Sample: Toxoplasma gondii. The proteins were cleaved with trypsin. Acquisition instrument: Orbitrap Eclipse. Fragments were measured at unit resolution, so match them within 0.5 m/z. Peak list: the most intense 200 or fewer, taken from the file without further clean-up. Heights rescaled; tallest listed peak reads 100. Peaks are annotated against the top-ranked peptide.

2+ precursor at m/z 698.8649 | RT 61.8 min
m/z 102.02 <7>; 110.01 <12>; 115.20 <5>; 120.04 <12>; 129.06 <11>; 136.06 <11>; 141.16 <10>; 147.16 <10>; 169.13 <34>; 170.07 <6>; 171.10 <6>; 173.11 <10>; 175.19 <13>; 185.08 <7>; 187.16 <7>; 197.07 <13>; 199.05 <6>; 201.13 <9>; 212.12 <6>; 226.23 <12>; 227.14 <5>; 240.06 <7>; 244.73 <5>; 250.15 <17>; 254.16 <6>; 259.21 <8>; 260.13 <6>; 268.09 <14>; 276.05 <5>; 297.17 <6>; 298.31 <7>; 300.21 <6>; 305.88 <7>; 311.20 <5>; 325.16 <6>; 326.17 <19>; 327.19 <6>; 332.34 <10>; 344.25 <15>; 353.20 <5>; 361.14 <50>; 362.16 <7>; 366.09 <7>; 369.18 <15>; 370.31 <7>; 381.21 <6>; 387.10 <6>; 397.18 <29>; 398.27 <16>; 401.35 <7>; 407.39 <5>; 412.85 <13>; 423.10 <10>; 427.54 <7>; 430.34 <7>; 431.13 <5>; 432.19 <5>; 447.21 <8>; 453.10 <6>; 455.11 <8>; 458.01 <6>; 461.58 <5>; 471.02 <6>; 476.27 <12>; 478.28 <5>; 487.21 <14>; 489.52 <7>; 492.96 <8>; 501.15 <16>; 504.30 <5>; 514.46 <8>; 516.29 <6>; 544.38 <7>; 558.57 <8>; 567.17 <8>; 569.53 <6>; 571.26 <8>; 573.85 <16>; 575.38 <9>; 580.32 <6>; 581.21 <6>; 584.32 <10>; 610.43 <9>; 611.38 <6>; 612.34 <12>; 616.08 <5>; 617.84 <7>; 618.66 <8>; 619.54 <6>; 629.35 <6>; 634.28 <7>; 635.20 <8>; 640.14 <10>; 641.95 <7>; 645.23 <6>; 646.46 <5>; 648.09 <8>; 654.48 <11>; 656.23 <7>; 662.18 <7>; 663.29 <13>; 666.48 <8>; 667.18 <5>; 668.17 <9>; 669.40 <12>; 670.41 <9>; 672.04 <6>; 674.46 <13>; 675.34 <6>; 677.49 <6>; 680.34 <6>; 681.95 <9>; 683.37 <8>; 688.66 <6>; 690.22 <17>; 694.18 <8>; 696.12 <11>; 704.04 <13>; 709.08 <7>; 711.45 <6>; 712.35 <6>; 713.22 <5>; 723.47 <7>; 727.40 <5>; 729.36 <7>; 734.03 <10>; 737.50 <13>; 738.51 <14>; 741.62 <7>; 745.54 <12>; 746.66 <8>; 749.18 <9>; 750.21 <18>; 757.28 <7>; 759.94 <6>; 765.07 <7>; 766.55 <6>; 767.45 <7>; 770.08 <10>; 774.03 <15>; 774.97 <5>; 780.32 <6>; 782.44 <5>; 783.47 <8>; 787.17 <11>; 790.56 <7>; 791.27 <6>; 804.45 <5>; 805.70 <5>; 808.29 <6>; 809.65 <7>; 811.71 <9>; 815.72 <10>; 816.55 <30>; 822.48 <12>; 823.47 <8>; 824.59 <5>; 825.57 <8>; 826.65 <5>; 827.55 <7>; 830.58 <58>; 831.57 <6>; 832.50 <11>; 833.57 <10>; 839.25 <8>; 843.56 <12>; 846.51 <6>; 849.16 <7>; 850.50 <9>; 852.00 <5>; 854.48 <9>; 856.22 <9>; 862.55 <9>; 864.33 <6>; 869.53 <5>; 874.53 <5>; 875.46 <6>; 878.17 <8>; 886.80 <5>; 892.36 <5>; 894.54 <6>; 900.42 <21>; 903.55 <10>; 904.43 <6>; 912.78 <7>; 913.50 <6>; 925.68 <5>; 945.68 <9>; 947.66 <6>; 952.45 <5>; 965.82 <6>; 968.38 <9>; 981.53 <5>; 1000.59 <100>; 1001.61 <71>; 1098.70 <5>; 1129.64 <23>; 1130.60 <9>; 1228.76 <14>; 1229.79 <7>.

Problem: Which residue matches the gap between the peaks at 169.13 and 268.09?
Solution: They sit 98.96 apart, and that matches valine (V) (residue mass 99.07).

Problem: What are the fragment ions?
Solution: {"141.16": "a2", "169.13": "b2", "175.19": "y1", "250.15": "b3-H2O", "268.09": "b3", "344.25": "y2-NH3", "361.14": "y2", "362.16": "y2 13C", "369.18": "a4", "397.18": "b4", "476.27": "y3 or b5-H2O", "575.38": "y4", "674.46": "y5", "675.34": "y5 13C", "690.22": "parent-H2O 2+", "723.47": "b8", "727.40": "y6-H2O", "745.54": "y6", "804.45": "b9-H2O", "822.48": "b9", "832.50": "y7", "903.55": "y8", "904.43": "y8 13C", "1000.59": "y9", "1001.61": "y9 13C", "1129.64": "y10", "1130.60": "y10 13C", "1228.76": "y11", "1229.79": "y11 13C"}

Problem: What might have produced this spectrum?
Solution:
* APVEPASAVVDWR, 0.99

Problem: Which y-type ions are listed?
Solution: y1, y2, y4, y5, y6, y7, y8, y9, y10 and y11.